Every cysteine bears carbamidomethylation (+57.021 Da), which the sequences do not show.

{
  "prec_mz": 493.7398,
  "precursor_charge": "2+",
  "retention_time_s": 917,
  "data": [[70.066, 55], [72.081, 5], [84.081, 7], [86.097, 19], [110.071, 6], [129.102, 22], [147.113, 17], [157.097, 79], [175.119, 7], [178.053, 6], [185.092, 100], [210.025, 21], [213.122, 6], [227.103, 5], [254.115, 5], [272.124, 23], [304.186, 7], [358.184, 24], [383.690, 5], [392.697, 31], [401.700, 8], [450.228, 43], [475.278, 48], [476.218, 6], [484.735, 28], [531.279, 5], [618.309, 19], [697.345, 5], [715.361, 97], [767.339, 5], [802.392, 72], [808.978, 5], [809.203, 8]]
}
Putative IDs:
1) SPSPSTGPEK: 0.99
Precursor error: -6.7 ppm
Cleavages seen: 6 of 9
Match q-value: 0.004
Protein: Lysyl oxidase homolog 3 (LOXL3, P58215)
Position in protein: 26-35
Taxon: Homo sapiens
Order not fixed by the main ion series: T6-E9
Peaks accounted for: 185.092: b2; 715.361: y7; 157.097: a2; 802.392: y8; 70.066: immonium P; 450.228: y9++; 392.697: y8-H2O++; 484.735: precursor-H2O++; 358.184: y7++; 272.124: b3; 129.102: y1-H2O; 618.309: y6; 147.113: y1; 401.700: y8++; 84.081: immonium K-NH3; 531.279: y5; 697.345: y7-H2O; 254.115: b3-H2O; 227.103: int PE

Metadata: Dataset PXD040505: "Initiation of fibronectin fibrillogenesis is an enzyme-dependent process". The biological material was derived from Homo sapiens. Peptides were produced with trypsin as the protease. Fragmentation by HCD.